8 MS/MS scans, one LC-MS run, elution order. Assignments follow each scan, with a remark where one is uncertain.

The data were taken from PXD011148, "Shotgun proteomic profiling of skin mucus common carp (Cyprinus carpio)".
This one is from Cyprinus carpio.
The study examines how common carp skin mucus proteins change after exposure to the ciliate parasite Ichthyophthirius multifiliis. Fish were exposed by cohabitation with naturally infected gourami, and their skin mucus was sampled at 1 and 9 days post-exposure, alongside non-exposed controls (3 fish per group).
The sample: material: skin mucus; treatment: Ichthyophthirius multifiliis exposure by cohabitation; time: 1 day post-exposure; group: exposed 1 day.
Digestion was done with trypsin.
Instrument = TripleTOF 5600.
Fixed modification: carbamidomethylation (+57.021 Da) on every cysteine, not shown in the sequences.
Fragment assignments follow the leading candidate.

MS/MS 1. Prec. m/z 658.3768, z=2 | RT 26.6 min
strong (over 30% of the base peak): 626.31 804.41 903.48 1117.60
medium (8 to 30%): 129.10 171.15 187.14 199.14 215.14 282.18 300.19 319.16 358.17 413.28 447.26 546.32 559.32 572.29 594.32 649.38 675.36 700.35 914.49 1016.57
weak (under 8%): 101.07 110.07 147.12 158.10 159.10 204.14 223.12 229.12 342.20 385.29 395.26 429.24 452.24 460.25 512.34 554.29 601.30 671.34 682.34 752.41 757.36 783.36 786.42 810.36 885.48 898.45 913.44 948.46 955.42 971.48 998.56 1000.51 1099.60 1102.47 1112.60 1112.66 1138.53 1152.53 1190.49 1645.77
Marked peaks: 319.16 (y3 +DGK), 447.26 (y4 +K), 546.32 (y5 +V), 675.36 (y6 +E), 804.41 (y7 +E), 903.48 (y8 +V), 452.24 (y8²⁺), 1016.57 (y9 +I), 1117.60 (y10 +T), 199.14 (b2 +VV), 300.19 (b3 +T), 413.28 (b4 +I), 512.34 (b5 +V), 1112.60 (b10), 429.24 (y4-H2O), 885.48 (y8-H2O), 998.56 (y9-H2O), 1099.60 (y10-H2O), 282.18 (b3-H2O), 395.26 (b4-H2O), 752.41 (b7-H2O), 171.15 (a2), 649.38 (precursor-H2O²⁺), 229.12 (internal VE), 342.20 (internal IVE)
Possible peptides:
  VVTIVEEVKDGK - 99%
Precursor error: -0.3 ppm; Observed mass: 1314.739 Da

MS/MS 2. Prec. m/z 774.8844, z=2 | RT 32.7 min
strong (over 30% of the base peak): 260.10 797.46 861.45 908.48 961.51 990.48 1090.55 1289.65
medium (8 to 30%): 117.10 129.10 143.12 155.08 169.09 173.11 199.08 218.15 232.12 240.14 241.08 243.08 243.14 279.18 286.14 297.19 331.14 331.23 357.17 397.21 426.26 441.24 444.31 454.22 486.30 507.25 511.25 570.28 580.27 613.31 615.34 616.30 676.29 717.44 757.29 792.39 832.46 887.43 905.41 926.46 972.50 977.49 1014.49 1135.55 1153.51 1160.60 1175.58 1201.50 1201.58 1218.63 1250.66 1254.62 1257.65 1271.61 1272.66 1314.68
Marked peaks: 218.15 (y2 +AK), 331.23 (y3 +L), 444.31 (y4 +L), 717.44 (y7 +TTA), 832.46 (y8 +D), 961.51 (y9 +E), 1090.55 (y10 +E), 1218.63 (y11 +Q), 1289.65 (y12 +A), 260.10 (b2 +VC), 331.14 (b3 +A), 1201.58 (y11-NH3), 1272.66 (y12-NH3), 1201.50 (b11-NH3)
Possible peptides:
  VCAQEEDTTALLAK - 99%
Precursor error: +2.7 ppm; Observed mass: 1547.754 Da

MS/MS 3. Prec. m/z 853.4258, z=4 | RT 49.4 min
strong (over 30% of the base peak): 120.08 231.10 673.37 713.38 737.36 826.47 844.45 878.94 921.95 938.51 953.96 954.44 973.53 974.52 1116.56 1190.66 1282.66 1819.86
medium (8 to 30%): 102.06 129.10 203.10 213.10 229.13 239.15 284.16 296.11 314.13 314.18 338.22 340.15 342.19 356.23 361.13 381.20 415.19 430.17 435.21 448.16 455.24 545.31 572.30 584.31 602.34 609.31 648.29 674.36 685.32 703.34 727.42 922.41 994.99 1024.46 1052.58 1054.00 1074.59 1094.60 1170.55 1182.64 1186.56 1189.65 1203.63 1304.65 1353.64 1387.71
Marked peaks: 609.31 (y5), 737.36 (y6 +Q), 1116.56 (y9 +NHK), 1819.86 (y16), 953.96 (y17²⁺ +S), 1054.00 (y19²⁺ +TV), 356.23 (b3 +KQV), 713.38 (b6 +EVE), 826.47 (b7 +L), 973.53 (b8 +F), 1074.59 (b9 +T), 1203.63 (b10 +E), 1304.65 (b11 +T), 938.51 (y8-CH4SO), 921.95 (y17-CH4SO²⁺), 994.99 (y18-NH3²⁺), 239.15 (b2-H2O), 120.08 (b2-H2O²⁺), 338.22 (b3-H2O), 284.16 (b5-NH3²⁺), 1387.71 (b12-H2O)
Possible peptides:
  KQVEVELFTETTVSGSSEITENHKQSM(+15.99)SLR - 90%
Precursor error: +2.0 ppm; Observed mass: 3409.674 Da

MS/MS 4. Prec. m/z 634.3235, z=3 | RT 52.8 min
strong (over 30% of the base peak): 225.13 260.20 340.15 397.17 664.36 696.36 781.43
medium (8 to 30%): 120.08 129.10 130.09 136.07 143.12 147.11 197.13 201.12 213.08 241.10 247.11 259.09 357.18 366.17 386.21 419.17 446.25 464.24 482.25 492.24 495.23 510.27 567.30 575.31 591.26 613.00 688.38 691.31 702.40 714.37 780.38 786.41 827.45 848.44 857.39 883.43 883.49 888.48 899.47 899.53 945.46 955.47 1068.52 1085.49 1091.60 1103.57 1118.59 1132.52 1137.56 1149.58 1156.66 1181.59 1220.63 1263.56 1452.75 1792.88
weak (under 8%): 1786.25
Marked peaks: 147.11 (y1 +K), 260.20 (y2 +L), 446.25 (y4 +GE), 575.31 (y5 +E), 688.38 (y6 +L), 482.25 (y8²⁺ +M(+15.99)K), 1091.60 (y9 +K), 1220.63 (y10 +E), 696.36 (y12²⁺ +GN), 781.43 (y14²⁺ +GL), 340.15 (b3 +(-17.03)-QLD), 397.17 (b4 +G), 1085.49 (b10), 129.10 (y1-H2O), 130.09 (y1-NH3), 664.36 (y12-CH4SO²⁺), 492.24 (b5-H2O), 1149.58 (b11-CH4SO)
Possible peptides:
  (-17.03)-QLDGLGNEKM(+15.99)KLEGELK - 99%
Precursor error: -6.6 ppm; Observed mass: 1899.949 Da

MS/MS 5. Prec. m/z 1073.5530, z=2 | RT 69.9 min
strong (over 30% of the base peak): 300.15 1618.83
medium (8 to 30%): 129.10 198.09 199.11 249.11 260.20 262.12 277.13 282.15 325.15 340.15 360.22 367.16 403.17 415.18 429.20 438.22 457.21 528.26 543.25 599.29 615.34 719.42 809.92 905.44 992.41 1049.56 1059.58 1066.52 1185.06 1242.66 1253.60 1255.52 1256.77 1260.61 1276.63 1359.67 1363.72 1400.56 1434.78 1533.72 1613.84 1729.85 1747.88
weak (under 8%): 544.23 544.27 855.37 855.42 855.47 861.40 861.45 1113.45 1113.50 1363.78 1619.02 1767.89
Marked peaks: 260.20 (y2 +LK), 1049.56 (y9), 1363.72 (y12 +SNL), 1618.83 (y15 +PSA), 809.92 (y15²⁺), 1747.88 (y16 +E), 300.15 (b3 +AVE), 528.26 (b5 +VE), 1729.85 (y16-H2O), 282.15 (b3-H2O), 457.21 (internal PSASN)
Possible peptides:
  AVEVEPSASNLNTNDVFVLK - 90%
Precursor error: -1.8 ppm; Observed mass: 2145.091 Da

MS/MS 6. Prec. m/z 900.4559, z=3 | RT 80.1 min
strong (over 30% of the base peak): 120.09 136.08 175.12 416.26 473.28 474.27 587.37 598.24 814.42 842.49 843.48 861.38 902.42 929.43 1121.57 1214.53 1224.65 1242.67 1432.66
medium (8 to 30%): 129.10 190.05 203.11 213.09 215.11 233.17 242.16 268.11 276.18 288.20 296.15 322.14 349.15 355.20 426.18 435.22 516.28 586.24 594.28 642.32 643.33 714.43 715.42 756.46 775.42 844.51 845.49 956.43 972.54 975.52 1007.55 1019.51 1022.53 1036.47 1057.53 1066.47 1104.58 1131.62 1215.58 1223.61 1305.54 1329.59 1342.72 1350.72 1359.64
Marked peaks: 175.12 (y1 +R), 288.20 (y2 +L), 416.26 (y3 +Q), 756.46 (y6 +QLV), 1019.51 (y17²⁺), 322.14 (b3 +YAS), 435.22 (b4 +I), 136.08 (immonium Y)
Possible peptides:
  YASILNGYQNQVTSM(+15.99)EQQLVQLR - 90%
Precursor error: +2.7 ppm; Observed mass: 2698.346 Da

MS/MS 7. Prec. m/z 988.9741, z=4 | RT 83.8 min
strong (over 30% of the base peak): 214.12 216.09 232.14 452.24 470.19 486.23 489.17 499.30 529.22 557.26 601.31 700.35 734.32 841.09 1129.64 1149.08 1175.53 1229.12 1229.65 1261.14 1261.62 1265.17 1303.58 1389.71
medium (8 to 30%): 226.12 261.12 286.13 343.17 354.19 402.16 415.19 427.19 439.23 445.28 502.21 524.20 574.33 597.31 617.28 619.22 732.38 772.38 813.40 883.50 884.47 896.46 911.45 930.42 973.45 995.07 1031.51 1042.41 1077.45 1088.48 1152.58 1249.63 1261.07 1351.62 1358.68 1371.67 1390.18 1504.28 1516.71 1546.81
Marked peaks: 445.28 (y5), 574.33 (y6 +E), 732.38 (y13²⁺), 1261.14 (y22²⁺), 841.09 (y22³⁺), 1389.71 (y25²⁺ +DAA), 734.32 (b7), 1175.53 (b11), 489.17 (b5-H2O)
Possible peptides:
  SQM(+15.99)SGQVNVEVDAAPQEDLSKIM(+15.99)AEIREQYEGVAAK - 60%
Observed mass: 3951.867 Da

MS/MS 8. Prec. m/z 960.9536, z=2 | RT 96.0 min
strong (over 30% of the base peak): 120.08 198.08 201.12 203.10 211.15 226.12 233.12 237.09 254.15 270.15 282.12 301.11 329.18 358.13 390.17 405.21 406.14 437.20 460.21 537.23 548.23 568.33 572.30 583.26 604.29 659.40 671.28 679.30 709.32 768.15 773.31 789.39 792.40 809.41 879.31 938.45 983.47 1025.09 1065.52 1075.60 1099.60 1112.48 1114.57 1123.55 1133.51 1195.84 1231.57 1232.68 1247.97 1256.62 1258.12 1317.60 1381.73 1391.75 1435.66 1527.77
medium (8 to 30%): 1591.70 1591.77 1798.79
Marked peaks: 237.09 (y2 +M(+15.99)A), 773.31 (y6), 983.47 (y8 +PI), 1112.48 (y9 +E), 358.13 (b3 +NNE), 583.26 (b5 +PQ), 809.41 (b7 +LL), 938.45 (b8 +E), 679.30 (b6-NH3), 792.40 (b7-NH3), 390.17 (internal PYE), 537.23 (internal PYEF), 120.08 (immonium F)
Possible peptides:
  NNEPQLLEPIPYEFM(+15.99)A - 90%
Precursor error: -2.5 ppm; Observed mass: 1919.893 Da